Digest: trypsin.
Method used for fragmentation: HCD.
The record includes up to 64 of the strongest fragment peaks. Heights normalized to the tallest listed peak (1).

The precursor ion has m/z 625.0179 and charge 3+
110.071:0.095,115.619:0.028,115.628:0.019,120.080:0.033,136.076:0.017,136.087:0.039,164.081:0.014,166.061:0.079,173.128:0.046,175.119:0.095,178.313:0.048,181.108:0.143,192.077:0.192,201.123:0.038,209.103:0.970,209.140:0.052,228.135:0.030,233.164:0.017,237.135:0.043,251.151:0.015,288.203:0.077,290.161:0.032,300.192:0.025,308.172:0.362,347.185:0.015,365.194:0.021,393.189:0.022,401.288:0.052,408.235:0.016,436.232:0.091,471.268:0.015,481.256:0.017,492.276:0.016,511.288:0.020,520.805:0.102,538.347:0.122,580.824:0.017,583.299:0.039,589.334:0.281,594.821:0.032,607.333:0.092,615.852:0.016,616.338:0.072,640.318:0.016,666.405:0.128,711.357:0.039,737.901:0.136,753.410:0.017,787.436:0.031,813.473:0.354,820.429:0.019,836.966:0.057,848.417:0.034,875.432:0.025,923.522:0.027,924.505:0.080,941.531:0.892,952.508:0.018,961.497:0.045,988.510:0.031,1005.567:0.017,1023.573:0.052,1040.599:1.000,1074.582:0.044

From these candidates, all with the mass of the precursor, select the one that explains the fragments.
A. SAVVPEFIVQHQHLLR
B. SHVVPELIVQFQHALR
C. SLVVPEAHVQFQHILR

Choice C (SLVVPEAHVQFQHILR).

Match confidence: high
Fragment ions:
- Imm-H, 110.071
- Imm-F, 120.080
- a2, 173.128
- y1, 175.119
- int(AH-CO), 181.108
- b2, 201.123
- int(AH), 209.103
- int(HV-CO), 209.140
- int(VQ), 228.135
- int(HV), 237.135
- int(HI), 251.151
- y2, 288.203
- b3, 300.192
- int(AHV), 308.172
- int(HVQ), 365.194
- y3, 401.288
- int(AHVQ), 436.232
- y7²⁺, 471.268
- y8²⁺, 520.805
- y4, 538.347
- y9-NH3²⁺, 580.824
- y9²⁺, 589.334
- y10-NH3²⁺, 616.338
- y5, 666.405
- y12²⁺, 737.901
- y13²⁺, 787.436
- y6, 813.473
- y14²⁺, 836.966
- y7-NH3, 924.505
- y7, 941.531
- y8-NH3, 1023.573
- y8, 1040.599